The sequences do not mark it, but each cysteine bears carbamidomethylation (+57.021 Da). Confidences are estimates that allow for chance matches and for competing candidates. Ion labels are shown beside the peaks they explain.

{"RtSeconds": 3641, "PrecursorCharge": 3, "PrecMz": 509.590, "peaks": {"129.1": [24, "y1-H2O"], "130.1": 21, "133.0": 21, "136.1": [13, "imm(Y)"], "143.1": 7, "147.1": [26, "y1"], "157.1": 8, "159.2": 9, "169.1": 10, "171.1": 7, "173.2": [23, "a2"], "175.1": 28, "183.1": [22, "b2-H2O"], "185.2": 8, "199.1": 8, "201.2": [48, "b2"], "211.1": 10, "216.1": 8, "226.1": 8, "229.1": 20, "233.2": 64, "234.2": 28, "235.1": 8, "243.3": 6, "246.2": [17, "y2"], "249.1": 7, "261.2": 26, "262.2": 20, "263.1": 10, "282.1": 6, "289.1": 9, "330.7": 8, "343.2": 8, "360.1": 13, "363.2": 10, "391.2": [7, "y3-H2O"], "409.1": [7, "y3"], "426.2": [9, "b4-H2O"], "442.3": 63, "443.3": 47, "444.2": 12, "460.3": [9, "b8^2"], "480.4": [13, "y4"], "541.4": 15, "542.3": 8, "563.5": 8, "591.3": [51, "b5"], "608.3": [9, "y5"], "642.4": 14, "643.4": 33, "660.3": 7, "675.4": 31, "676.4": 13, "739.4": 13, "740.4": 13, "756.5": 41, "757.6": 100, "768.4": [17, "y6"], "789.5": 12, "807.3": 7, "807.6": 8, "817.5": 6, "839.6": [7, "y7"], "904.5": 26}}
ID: SLKDFPACQAYVK [secure, 99%]
Mods: only the fixed ones; Monoisotopic mass: 1525.7599 Da; Explained intensity: 26%; Backbone bonds with an ion: 9 of 12; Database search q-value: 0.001; Source protein: Glutathione transferase (AB1Y20_008633, A0AB34IUG0); Position in protein: 203-215; Species: Prymnesium parvum; Residues the ladder does not order: S1-L2, K3-F5

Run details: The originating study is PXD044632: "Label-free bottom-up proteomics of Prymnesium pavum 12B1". Source organism: Prymnesium parvum. Sample conditions: strain: 12B1; material: lyophilized cell pellet; extract: tryptic peptides (urea/SDS lysate). The digesting enzyme was trypsin. Acquisition: HCD on Orbitrap Fusion. Fragment tolerance: 0.5 m/z.